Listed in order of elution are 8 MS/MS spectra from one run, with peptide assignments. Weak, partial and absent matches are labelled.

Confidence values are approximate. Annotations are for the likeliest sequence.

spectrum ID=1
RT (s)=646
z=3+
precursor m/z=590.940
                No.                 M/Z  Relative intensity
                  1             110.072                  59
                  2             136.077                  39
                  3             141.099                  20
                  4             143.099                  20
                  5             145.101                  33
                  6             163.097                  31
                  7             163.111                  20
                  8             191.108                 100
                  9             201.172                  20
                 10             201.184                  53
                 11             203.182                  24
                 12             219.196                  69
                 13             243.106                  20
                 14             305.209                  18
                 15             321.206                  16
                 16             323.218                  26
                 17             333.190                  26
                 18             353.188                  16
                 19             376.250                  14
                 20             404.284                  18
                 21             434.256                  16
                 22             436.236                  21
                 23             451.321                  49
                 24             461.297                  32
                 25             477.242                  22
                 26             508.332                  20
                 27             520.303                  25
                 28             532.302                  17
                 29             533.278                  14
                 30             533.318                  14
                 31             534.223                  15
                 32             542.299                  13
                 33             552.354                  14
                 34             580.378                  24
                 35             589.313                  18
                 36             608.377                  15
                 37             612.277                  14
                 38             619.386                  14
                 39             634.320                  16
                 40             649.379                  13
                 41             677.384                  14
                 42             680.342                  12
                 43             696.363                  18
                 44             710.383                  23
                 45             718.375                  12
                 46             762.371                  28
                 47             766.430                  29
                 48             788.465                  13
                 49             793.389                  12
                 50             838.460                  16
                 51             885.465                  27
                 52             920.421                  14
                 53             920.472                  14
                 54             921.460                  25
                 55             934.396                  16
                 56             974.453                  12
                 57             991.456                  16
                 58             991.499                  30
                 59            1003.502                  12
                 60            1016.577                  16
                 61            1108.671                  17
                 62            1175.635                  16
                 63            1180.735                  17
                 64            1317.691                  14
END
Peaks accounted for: none made
ID: not identified

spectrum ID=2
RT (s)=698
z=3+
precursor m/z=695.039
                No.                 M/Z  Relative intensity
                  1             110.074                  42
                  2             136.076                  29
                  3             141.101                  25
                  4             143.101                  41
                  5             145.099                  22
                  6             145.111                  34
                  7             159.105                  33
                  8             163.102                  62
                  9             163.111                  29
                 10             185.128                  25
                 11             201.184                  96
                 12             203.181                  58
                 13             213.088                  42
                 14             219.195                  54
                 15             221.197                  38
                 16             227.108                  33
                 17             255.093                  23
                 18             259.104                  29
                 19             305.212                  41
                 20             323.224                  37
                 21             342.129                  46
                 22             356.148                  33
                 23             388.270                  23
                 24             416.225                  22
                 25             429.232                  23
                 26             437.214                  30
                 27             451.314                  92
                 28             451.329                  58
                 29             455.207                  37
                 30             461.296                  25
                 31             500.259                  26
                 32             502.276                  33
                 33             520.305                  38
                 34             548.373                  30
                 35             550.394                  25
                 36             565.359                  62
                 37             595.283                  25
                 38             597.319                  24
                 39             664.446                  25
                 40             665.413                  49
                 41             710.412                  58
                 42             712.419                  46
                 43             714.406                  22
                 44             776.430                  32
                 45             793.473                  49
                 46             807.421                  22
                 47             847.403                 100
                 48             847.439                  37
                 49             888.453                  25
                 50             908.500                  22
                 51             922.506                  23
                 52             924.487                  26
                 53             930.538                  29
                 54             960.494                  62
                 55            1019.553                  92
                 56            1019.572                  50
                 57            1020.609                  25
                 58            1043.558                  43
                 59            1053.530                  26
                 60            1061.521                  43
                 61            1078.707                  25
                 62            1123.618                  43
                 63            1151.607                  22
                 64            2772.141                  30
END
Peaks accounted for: immonium Y 136.076, cleaved tag 305.212, y1 451.314, y3 665.413, y4-17 776.430, y4 793.473, b5 960.494, y7 1123.618
ID: [iTRAQ8plex]-MVDFYGLC[Carbamidomethyl]QVDK[iTRAQ8plex]
How sure: 0.30
Competing matches: none

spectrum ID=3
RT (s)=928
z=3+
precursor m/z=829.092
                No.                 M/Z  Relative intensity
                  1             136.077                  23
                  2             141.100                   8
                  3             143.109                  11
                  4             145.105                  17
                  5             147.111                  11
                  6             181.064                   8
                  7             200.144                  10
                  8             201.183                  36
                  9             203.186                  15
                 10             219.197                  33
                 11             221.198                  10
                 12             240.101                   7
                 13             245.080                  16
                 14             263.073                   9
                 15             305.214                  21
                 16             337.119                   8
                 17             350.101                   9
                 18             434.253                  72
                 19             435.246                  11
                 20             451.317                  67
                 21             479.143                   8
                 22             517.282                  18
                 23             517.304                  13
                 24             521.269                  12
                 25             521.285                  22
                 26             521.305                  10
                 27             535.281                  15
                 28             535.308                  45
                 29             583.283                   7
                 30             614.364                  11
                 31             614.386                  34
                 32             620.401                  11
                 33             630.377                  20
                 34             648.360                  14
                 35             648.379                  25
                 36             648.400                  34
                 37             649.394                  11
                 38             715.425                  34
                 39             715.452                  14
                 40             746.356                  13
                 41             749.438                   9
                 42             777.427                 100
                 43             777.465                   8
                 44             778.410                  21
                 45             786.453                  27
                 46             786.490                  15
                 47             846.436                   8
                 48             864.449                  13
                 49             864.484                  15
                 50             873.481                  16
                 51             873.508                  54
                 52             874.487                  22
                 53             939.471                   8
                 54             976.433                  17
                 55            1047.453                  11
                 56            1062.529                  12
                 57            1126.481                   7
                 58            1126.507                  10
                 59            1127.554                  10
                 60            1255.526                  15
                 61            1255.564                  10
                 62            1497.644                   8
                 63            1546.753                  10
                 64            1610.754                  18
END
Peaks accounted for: none made
ID: unassigned

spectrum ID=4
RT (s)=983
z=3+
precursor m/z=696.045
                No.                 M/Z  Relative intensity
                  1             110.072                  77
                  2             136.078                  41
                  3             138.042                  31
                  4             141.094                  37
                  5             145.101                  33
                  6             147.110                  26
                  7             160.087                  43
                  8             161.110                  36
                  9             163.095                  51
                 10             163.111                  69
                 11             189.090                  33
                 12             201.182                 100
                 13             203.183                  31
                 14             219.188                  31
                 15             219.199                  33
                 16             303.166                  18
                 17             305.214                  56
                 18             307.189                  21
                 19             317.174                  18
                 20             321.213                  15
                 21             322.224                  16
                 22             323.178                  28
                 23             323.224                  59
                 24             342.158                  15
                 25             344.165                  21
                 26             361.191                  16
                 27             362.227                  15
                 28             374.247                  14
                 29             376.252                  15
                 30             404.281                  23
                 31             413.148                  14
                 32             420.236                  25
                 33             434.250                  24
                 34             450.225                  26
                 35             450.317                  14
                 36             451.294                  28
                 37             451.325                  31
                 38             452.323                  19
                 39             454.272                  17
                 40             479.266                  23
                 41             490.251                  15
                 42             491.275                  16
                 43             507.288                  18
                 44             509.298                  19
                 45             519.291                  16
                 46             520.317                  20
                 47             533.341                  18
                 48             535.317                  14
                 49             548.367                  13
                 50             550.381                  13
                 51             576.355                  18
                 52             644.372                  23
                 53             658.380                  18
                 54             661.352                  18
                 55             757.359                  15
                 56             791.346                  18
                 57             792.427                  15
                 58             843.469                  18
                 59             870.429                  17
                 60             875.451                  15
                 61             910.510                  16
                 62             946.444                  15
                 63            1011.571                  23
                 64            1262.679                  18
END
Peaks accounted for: none made
ID: none found

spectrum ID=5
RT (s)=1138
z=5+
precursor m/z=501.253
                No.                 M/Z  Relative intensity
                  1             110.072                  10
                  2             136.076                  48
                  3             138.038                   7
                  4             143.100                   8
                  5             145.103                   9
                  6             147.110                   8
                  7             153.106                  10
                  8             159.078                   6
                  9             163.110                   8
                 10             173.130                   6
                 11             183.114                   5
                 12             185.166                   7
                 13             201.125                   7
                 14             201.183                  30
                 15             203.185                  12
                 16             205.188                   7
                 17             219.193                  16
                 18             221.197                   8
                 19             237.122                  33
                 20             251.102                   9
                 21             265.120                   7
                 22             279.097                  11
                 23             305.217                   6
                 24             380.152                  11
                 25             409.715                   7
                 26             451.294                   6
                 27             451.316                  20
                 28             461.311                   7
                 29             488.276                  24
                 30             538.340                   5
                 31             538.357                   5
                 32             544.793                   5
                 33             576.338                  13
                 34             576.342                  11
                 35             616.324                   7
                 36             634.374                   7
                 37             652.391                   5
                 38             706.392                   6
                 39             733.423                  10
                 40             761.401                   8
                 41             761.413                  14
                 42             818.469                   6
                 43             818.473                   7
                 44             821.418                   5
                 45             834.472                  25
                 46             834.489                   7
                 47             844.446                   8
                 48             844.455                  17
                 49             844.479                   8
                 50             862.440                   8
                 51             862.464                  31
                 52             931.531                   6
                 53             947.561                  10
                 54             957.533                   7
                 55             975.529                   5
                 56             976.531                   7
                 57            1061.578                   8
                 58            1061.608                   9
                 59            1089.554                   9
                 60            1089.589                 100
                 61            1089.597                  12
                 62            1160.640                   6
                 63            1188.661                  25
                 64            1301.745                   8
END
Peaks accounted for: y1 451.316, b1 461.311, y2 538.357, y3-18 634.374, y3 652.391, b6-17 957.533, b7 1089.589, b8 1160.640
ID: [iTRAQ8plex]-RIESPSDAMDIDTDNSK[iTRAQ8plex]
How sure: 0.75
Competing matches: none

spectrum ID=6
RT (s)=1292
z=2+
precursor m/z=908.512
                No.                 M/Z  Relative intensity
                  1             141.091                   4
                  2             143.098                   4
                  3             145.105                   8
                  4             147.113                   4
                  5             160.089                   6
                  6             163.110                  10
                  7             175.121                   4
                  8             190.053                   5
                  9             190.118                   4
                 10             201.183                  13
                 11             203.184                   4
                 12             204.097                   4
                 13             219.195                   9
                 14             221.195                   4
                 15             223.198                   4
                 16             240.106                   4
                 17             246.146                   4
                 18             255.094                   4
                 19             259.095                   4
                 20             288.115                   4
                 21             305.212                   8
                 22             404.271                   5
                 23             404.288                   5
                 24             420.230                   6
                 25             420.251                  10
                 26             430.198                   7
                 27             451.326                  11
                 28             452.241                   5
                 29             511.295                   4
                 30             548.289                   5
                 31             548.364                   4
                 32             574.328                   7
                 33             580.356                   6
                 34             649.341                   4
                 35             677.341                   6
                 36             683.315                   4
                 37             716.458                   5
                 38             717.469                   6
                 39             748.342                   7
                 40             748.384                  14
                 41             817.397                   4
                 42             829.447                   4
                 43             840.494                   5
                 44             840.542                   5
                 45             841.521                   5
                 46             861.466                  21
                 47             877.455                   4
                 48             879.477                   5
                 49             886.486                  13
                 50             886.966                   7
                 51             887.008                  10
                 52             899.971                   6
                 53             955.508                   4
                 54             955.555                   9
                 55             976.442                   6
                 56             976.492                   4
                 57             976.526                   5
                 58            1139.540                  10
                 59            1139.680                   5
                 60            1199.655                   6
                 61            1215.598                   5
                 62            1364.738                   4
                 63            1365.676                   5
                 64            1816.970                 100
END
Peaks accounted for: none made
ID: no reliable match

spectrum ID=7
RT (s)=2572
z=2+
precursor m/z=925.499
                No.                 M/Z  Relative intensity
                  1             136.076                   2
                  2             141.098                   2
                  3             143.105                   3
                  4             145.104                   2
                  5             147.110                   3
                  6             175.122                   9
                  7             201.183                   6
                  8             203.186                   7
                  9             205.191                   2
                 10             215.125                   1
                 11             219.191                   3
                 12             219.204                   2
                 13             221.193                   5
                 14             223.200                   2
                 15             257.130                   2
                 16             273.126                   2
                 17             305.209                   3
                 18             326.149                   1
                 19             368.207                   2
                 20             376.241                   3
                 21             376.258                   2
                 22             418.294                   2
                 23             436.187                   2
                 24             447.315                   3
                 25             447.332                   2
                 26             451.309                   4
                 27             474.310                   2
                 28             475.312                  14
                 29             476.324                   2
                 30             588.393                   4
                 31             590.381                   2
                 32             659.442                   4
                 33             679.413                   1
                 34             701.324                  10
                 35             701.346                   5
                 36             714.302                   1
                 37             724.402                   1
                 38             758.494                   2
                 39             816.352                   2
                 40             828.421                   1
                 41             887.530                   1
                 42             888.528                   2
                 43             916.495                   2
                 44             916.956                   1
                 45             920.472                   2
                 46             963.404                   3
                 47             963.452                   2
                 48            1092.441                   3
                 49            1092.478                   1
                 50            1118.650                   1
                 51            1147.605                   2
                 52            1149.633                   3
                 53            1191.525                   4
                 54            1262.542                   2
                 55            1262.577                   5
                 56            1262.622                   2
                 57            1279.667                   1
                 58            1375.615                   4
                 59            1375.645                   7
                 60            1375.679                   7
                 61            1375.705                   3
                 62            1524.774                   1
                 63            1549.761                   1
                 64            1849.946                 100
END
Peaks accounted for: cleaved tag 305.209, a2 447.315, b2 475.312, b3 588.393, b4 659.442, b5 758.494, precursor-18^2+ 916.495, y10 1092.478, b9 1118.650, y11 1191.525, y12 1262.577, y13 1375.679
ID: [iTRAQ8plex]-VAIAVTDGSVLGFHC[Carbamidomethyl]
How sure: 0.40
Competing matches: none

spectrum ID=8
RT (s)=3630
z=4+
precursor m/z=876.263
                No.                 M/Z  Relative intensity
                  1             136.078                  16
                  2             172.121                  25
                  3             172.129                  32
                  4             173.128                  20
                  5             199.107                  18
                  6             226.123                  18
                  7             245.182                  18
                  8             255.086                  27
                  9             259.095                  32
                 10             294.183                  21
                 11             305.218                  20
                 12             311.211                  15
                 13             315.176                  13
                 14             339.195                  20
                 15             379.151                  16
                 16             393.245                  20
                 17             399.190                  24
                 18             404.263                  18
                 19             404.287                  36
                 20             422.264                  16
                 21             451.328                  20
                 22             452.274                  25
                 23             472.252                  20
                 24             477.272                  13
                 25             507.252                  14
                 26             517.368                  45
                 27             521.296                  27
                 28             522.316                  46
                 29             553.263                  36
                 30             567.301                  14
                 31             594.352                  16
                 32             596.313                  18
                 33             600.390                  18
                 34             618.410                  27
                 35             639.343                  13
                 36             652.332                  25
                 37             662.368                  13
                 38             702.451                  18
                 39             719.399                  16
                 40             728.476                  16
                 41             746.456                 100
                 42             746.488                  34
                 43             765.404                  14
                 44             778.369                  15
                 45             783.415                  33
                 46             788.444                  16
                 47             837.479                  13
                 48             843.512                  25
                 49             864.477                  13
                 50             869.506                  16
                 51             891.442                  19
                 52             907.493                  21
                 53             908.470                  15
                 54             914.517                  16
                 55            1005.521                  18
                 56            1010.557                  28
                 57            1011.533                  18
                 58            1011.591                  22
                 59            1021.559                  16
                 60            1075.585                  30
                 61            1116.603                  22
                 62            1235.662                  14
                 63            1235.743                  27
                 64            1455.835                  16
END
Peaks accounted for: y2 245.182, b1 404.287, b2 517.368, b3-18 600.390, b3 618.410, b5 843.512, b9 1235.743
ID: [iTRAQ8plex]-VLTQPPPPTPPVVQPTSAPAAPTDPGALLAALL
How sure: 0.60
Competing matches: none

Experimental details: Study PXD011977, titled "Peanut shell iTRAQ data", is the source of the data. Material from Arachis hypogaea was analysed. Conditions of this sample: run type: fraction series; material: shell; extract: high-pH reversed-phase peptide fraction; itraq channels: mixed treatment conditions. Protease: trypsin. Note that the instrument was TripleTOF 5600.